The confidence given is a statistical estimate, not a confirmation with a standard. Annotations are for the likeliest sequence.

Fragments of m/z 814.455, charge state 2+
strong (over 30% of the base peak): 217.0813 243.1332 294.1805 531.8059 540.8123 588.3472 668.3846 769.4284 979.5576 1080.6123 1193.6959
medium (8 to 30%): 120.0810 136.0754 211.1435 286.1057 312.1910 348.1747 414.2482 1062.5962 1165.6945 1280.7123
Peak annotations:
mz,ion
348.17,y3 +SEL
668.38,b7
769.43,b8 +T
979.56,b10 +PL
1080.61,b11 +T
540.81,b11²⁺
1193.70,b12 +L
1280.71,b13 +S
243.13,y2-H2O
1062.60,b11-H2O
531.81,b11-H2O²⁺
588.35,b12-H2O²⁺
1165.69,a12
211.14,internal-PL
217.08,internal-SE
294.18,internal-TPL-H2O
312.19,internal-TPL
Suggested sequence: ARLNGGVTPLTLSSEL
Assignment confidence: 90%
Runners-up: none in contention
Modifications: none | Calculated monoisotopic mass: 1626.8941 Da | Explained intensity: 90% | Cleavages seen: 6 of 15 | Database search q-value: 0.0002 | Source protein: Soluble lytic murein transglycosylase SdpA (sdpA, A0A0H3C7P1) | Position in protein: 663-678 | Organism: Caulobacter vibrioides | Termini: one end was not made by the enzyme | Order not shown by the fragments: A1-V7, P9-L10, S14-L16

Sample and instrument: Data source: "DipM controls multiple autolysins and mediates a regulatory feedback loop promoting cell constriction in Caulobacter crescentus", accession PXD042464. The origin of the sample is Caulobacter vibrioides. The sample: strain: NA1000 derivative; material: cells; extract: anti-FLAG co-immunoprecipitation after formaldehyde crosslinking. Digestion of the proteins employed trypsin. For these measurements the instrument was Q Exactive Plus and fragmentation was done by HCD.